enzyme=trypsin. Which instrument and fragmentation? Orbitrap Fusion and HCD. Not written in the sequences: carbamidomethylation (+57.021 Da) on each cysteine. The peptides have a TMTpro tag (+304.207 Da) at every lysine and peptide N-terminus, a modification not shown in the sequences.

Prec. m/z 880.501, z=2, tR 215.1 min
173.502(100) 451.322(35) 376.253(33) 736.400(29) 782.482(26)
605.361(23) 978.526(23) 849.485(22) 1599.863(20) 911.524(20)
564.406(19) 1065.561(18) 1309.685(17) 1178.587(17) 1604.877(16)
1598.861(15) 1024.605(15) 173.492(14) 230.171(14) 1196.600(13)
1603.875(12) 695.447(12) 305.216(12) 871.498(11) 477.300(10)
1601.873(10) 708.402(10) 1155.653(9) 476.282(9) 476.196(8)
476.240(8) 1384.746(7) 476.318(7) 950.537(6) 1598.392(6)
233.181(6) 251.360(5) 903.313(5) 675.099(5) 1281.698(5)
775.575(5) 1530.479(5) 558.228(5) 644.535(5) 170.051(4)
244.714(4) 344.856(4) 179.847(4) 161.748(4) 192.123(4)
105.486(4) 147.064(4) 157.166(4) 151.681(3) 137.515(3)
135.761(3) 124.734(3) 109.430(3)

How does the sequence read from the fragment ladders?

The precursor is at m/z 880.501, its charge is 2+, and its neutral mass is 1758.987 Da.

Beginning at water plus a proton (19.018), read the y ions from the C-terminus:
y1 451.322: +432.304 = K(+304.21)
y2 564.406: +113.084 = L/I
y3 695.447: +131.041 = M
y4 782.482: +87.035 = S
y5 911.524: +129.042 = E
y6 1024.605: +113.081 = L/I
y7 1155.653: +131.048 = M
y9 1384.746: +229.093 = possibly Q + T
From: last y ion; to: whole peptide (MH+); difference: 375.25 = A with the terminal +304.21

b ions: N-terminus first, starting mass one proton (1.007):
b1 376.253: +375.246 = A with the terminal +304.21
b2 477.300: +101.047 = T
b3 605.361: +128.061 = Q
b4 736.400: +131.039 = M
b5 849.485: +113.085 = L/I
b6 978.526: +129.041 = E
b7 1065.561: +87.035 = S
b8 1196.600: +131.039 = M
b9 1309.685: +113.085 = L/I
Beyond the last b ion, up to the whole peptide (MH+, less water): 432.30 = K(+304.21)

The matched peptide reads ATQMLESMIK and has a calculated mass of 1758.987 Da. Caveat: nothing in these steps tells L from I.

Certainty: 0.99
Assigned peaks: intact tag = 305.216 | b1 = 376.253 | y1 = 451.322 | b2 = 477.300 | y2 = 564.406 | b3 = 605.361 | y3 = 695.447 | a4 = 708.402 | b4 = 736.400 | y4 = 782.482 | b5 = 849.485 | precursor-H2O++ = 871.498 | y5 = 911.524 | a6 = 950.537 | b6 = 978.526 | y6 = 1024.605 | b7 = 1065.561 | y7 = 1155.653 | b8-H2O = 1178.587 | b8 = 1196.600 | a9 = 1281.698 | b9 = 1309.685 | y9 = 1384.746